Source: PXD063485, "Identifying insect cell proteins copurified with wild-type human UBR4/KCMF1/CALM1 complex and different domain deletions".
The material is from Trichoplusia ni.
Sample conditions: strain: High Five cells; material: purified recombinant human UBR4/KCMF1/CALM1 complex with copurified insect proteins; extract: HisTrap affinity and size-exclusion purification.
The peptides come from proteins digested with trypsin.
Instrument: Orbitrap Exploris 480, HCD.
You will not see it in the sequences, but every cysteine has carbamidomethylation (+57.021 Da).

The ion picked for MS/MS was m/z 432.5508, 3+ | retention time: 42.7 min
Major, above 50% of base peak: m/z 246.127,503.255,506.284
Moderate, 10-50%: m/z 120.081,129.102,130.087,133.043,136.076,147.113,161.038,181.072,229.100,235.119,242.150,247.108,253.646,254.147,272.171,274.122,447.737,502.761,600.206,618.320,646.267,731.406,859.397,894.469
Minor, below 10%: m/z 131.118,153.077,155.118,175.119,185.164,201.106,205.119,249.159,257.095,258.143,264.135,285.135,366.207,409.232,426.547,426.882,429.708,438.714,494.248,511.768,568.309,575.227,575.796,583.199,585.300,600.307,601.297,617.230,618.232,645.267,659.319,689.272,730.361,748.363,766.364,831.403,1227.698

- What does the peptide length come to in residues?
  10 residues.

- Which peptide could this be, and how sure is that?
  1. CLQYLDRAEK, very strong

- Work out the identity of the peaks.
  y1-H2O (129.102), y1-NH3 (130.087), a1 (133.043), Y immonium (136.076), y1 (147.113), internal LQ (242.150), a2 (246.127), y2-H2O (258.143), b2 (274.122), y6 2+ (366.207), parent-H2O 3+ (426.547), parent-H2O 3+ isotope (426.882), y7 2+ (447.737), y8-H2O 2+ (502.761), y8-NH3 2+ (503.255), y8 2+ (511.768), y9 2+ (568.309), y5-H2O (600.307), y5-NH3 (601.297), y5 (618.320), y6 (731.406), y7 (894.469)

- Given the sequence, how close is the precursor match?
  -2.6 ppm, based on a calculated m/z of 432.5519.

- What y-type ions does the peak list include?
  y1, y5, y6, y7, y8 and y9.

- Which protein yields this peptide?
  vesicle-fusing ATPase (LOC113496395, A0A7E5VSR8), residues 61 to 70.

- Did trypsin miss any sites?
  Number missed: 1, directly after R7.